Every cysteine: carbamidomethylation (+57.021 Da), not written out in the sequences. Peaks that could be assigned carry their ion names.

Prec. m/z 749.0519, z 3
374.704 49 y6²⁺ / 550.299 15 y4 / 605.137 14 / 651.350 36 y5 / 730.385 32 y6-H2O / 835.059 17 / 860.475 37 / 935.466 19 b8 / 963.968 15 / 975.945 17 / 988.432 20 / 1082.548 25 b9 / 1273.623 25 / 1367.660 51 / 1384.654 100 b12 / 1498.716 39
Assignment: SLYYLTHGFSSQIPTFDLR (prob. 0.90)
Mods: none
Theoretical neutral mass: 2244.1215 Da
Precursor mass error: +5.5 ppm
Bond coverage: 6 of 18
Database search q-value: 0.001

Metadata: The sample is from Arabidopsis thaliana. Sample conditions: strain: Col-0; time: 2.5 weeks growth; medium: soil, 16 hour photoperiod. Enzyme used for proteolysis: trypsin. Tandem mass spectra were obtained on Q Exactive.